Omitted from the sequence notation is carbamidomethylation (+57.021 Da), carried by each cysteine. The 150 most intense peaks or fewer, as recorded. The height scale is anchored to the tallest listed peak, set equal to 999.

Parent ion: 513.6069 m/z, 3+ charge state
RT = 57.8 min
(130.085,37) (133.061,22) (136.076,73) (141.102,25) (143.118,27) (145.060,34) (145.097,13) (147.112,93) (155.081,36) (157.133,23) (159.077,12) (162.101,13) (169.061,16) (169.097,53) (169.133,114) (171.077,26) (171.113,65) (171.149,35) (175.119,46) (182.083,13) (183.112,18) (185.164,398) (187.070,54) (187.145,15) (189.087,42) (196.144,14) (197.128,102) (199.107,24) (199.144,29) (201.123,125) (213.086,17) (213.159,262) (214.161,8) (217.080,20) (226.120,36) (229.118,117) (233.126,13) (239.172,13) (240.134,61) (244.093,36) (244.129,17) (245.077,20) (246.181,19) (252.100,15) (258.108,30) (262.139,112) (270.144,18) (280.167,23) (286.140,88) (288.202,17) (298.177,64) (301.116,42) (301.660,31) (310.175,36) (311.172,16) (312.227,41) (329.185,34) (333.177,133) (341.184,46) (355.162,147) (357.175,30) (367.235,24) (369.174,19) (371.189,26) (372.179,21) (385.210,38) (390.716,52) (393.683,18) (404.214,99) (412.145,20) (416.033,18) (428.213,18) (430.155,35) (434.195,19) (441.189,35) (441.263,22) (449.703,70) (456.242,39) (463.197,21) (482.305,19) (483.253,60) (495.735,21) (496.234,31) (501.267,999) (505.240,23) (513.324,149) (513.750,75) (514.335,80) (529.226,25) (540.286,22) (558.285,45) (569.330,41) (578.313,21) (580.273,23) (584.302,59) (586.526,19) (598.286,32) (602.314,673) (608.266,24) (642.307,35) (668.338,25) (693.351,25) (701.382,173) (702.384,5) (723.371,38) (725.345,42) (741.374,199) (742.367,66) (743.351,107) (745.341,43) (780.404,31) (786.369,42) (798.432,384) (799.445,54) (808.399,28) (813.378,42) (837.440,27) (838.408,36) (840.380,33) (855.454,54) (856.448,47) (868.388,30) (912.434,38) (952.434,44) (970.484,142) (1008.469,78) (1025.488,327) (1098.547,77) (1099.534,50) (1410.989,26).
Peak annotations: 147.112 y1; 262.139 y2; 333.177 y3; 404.214 y4; 501.267 y5; 602.314 y6; 301.660 y6^2+; 701.382 y7; 798.432 y8; 855.454 y9; 970.484 y10; 1098.547 y12; 213.159 b2; 312.227 b3; 569.330 b6; 741.374 b8; 130.085 y1-NH3; 244.129 y2-H2O; 483.253 y5-H2O; 584.302 y6-H2O; 390.716 y8-H2O^2+; 837.440 y9-H2O; 723.371 b8-H2O; 185.164 a2; 141.102 PA-CO internal; 155.081 GP internal; 159.077 EG-CO internal; 169.061 EG-H2O internal; 169.097 PA internal; 169.133 PV-CO internal; 171.113 TP-CO internal; 171.149 VV-CO internal; 183.112 VT-H2O internal; 187.070 EG internal; 197.128 PV internal; 199.107 TP internal; 199.144 VV internal; 201.123 VT internal; 229.118 VE internal; 240.134 PAA internal; 244.093 GAN[Deamidated] internal; 258.108 EGA internal; 270.144 TPA internal; 280.167 PVT-H2O internal; 286.140 VEG internal; 298.177 PVT internal; 301.116 GAN[Deamidated]G internal; 341.184 TPAA internal; 355.162 PAAD internal; 357.175 VEGA internal; 369.174 N[Deamidated]GPV internal; 385.210 VVEG internal; 214.161 b2 isotope; 702.384 y7 isotope
Top hit: IVVEGAN[Deamidated]GPVTPAADK 99%
Modifications: deamidation on N7 | Monoisotopic mass: 1537.7988 Da | Cleavages seen: 13 of 15 | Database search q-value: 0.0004

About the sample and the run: Sample details: organism: Cuerna striata; material: spermatostyles (pooled from several males); extract: SDS-PAGE gel slice, in-gel tryptic digest; fraction: gel slice 3. Digestion protease: trypsin. Acquired on Orbitrap Fusion Lumos.